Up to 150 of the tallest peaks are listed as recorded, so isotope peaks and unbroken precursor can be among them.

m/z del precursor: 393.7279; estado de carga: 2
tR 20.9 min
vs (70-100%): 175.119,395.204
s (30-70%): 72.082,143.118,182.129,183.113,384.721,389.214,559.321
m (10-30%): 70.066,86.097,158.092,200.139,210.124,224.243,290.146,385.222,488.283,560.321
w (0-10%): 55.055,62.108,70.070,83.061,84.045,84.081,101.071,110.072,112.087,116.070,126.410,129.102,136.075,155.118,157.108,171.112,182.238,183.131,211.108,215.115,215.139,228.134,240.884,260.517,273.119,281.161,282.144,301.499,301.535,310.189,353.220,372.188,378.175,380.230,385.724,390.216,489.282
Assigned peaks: 175.119 [y1 +R]; 290.146 [y2 +D]; 389.214 [y3 +V]; 488.283 [y4 +V]; 559.321 [y5 +A]; 228.134 [b2 +QV]; 157.108 [y1-H2O]; 158.092 [y1-NH3]; 273.119 [y2-NH3]; 372.188 [y3-NH3]; 210.124 [b2-H2O]; 211.108 [b2-NH3]; 281.161 [b3-H2O]; 282.144 [b3-NH3]; 380.230 [b4-H2O]; 101.071 [a1]; 200.139 [a2]; 384.721 [precursor-H2O++]; 143.118 [internal VA-CO]; 171.112 [internal VA]; 72.082 [immonium V]; 84.045 [immonium Q-NH3]; 112.087 [immonium R-NH3]; 385.222 [precursor-H2O++ 13C]; 385.724 [precursor-H2O++ 13C2]; 390.216 [y3 13C]; 489.282 [y4 13C]; 560.321 [y5 13C]
Rank 1: QVAVVDR 99%
Molecular formula: C33H59N11O11
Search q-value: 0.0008
Neutral mass: 785.441 Da
Residues whose order the peaks leave open: Q1-V2

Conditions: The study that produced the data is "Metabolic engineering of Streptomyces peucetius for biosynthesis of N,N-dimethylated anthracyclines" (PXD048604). Sample: Streptomyces peucetius subsp. caesius. The protease used was trypsin. Spectra from Q Exactive HF, fragmentation method HCD.